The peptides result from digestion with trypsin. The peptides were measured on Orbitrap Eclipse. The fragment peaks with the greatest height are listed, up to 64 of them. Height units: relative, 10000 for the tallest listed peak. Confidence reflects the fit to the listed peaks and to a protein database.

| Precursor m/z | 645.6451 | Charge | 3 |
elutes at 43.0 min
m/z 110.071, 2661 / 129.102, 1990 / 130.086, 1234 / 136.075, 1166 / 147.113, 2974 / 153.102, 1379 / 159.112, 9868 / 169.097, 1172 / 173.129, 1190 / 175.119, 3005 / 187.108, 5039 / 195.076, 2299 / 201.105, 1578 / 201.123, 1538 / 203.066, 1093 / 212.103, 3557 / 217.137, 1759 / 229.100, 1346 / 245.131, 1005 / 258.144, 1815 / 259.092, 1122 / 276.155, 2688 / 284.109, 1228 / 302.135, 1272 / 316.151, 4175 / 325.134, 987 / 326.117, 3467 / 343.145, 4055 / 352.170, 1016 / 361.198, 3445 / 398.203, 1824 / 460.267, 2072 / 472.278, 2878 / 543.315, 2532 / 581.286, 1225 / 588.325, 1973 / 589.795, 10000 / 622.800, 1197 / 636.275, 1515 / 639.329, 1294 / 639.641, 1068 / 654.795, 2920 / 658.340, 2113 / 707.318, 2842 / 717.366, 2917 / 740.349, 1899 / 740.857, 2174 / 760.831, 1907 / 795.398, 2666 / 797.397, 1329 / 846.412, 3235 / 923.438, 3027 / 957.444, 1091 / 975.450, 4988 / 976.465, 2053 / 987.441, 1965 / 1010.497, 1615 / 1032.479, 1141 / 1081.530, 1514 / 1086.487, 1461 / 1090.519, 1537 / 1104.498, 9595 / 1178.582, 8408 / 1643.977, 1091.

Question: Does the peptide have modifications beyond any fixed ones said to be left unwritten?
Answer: No, none to report.

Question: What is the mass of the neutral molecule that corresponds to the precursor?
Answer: From (m/z − 1.00728) × 3 we get 1933.913 Da.

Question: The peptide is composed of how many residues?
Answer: Its length is 18 residues.

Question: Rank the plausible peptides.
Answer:
1. NPMLSDVPASQHDAPVEK, 99%

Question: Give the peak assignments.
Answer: 110.071: imm H | 129.102: y1-H2O | 130.086: y1-NH3 | 147.113: y1 | 195.076: b2-NH3 | 212.103: b2 | 258.144: y2-H2O | 276.155: y2 | 302.135: SDV internal | 316.151: LSD internal | 325.134: b3-H2O | 326.117: b3-NH3 | 343.145: b3 | 398.203: y7²⁺ | 472.278: y4 | 543.315: y5 | 581.286: y11-NH3²⁺ | 589.795: y11²⁺ | 636.275: PASQHD internal | 639.329: y12²⁺ | 639.641: precursor-H2O³⁺ | 658.340: y6 | 795.398: y7 | 1010.497: y9 | 1081.530: y10 | 1178.582: y11

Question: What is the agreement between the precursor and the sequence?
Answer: Error -3.6 ppm vs. calculated m/z 645.6474.